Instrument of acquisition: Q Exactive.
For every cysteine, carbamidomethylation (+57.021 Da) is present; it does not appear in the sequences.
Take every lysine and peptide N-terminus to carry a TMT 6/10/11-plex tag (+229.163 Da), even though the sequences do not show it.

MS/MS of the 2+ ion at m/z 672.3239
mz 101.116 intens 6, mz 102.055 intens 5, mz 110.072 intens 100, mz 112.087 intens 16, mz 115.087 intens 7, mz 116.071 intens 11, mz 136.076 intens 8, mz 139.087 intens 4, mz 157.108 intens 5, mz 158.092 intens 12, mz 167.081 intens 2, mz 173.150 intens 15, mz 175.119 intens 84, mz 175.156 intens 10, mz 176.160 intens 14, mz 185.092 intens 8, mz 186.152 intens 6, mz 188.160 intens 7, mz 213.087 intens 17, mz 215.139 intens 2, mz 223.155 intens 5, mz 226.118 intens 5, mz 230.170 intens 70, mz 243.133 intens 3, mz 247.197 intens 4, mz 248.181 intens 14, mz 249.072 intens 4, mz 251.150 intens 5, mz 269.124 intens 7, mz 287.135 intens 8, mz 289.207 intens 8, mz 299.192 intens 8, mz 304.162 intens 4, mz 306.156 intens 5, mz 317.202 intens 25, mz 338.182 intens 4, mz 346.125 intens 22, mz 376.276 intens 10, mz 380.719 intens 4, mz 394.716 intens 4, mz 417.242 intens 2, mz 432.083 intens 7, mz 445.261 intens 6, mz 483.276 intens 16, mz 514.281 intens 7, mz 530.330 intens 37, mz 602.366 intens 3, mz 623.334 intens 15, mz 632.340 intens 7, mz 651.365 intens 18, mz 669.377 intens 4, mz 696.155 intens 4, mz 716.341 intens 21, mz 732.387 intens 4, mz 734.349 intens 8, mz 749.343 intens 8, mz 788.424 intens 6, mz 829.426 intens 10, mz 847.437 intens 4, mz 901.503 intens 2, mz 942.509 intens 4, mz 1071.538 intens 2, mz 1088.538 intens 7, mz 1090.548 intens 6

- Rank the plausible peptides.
  SQS(ph)SDLLER
Confidence: 0.95

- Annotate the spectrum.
  175.12 y1, 230.17 cleaved tag, 530.33 y4, 317.20 b1, 716.34 b5-H3PO4, 112.09 Imm-R-NH3, 623.33 parent-H3PO4^2+, 158.09 y1-NH3, 829.43 b6-H3PO4, 289.21 a1, 287.14 y2-NH3, 514.28 b3-H3PO4, 445.26 b2, 102.06 Imm-E, 157.11 y1-H2O, 732.39 y6, 304.16 y2, 942.51 b7-H3PO4, 417.24 y3

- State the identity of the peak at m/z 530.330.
  The ion at m/z 530.330 is y4, corresponding to the last 4 residues (LLER), charge 1+.

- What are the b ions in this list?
  b1 and b2.

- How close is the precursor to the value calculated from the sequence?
  The theoretical value, m/z 672.3239, yields a relative error of 0.0 ppm.